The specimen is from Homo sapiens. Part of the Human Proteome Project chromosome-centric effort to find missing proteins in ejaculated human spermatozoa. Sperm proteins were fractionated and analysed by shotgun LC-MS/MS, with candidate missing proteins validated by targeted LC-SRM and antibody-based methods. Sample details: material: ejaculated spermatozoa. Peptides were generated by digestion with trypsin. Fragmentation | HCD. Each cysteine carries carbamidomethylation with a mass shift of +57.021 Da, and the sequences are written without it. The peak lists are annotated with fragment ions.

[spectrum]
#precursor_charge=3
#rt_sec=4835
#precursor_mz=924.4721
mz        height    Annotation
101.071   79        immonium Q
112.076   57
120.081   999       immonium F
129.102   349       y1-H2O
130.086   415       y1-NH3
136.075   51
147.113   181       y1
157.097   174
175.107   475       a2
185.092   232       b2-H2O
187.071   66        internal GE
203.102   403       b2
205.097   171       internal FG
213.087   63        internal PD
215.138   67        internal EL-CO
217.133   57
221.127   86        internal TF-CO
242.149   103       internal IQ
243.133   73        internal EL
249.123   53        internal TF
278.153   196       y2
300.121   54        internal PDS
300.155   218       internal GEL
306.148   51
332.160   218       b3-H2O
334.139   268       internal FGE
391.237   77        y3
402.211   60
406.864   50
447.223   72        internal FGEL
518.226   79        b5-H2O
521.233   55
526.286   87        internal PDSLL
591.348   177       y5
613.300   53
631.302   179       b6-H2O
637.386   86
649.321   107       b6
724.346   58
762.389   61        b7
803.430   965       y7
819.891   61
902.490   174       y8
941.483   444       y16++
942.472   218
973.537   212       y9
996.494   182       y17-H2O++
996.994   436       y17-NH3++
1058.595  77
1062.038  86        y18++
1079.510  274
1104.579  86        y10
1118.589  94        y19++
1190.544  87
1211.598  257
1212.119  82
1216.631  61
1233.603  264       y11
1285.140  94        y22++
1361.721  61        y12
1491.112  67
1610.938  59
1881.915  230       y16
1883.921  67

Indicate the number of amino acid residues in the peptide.
It contains 24 residues.

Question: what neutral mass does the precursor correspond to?
It comes to 2770.394 Da, via (m/z − 1.00728) × 3.

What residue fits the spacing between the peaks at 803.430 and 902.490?
The observed gap, 99.060, agrees with the residue mass of valine (V), 99.068.

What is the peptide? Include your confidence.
{"TTFGELIQPFFEKEMAVPDSLLMK": 0.99}

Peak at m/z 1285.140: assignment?
The peak at m/z 1285.140 belongs to y22++, i.e. the last 22 residues (FGELIQPFFEKEMAVPDSLLMK), charge 2+.

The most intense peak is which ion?
The signal at m/z 120.081 is annotated immonium F: the immonium ion of phenylalanine.

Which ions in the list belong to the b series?
b2, b6 and b7.